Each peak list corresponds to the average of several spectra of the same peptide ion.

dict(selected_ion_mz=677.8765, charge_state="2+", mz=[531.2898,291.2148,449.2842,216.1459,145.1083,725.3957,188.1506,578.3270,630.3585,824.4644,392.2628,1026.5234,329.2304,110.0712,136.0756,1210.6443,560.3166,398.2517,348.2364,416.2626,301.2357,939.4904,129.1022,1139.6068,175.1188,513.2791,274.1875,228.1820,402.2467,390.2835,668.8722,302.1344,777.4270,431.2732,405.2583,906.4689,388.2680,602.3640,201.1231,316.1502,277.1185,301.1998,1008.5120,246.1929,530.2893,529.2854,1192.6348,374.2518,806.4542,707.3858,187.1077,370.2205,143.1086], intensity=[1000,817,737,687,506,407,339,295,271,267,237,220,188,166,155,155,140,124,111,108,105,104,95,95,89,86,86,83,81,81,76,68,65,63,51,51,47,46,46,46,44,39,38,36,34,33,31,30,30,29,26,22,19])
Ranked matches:
#1 (itraq4)-AISDVFEGTK(itraq4) (almost certain, 99%)
Mods: an iTRAQ 4-plex tag on the N-terminus and an iTRAQ 4-plex tag on K10 | Formula: C55[13C]6H99N13[15N]2O19 | Residues whose order the peaks leave open: none
Explained peaks:
  145.1083 whole tag
  188.1506 a1
  201.1231 int. IS
  216.1459 b1
  274.1875 y1-NH3
  277.1185 int. FE
  291.2148 y1
  301.2357 a2
  302.1344 int. SDV
  316.1502 int. ISD
  329.2304 b2
  374.2518 y2-H2O
  388.2680 a3
  392.2628 y2
  398.2517 b3-H2O
  416.2626 b3
  431.2732 y3-H2O
  449.2842 y3
  513.2791 b4-H2O
  531.2898 b4
  560.3166 y4-H2O
  578.3270 y4
  602.3640 a5
  630.3585 b5
  668.8722 p-H2O²⁺
  707.3858 y5-H2O
  725.3957 y5
  777.4270 b6
  806.4542 y6-H2O
  824.4644 y6
  906.4689 b7
  939.4904 y7
  1008.5120 y8-H2O
  1026.5234 y8
  1139.6068 y9

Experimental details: The sample under study is from Plasmodium falciparum. For these spectra the fragmentation method was HCD.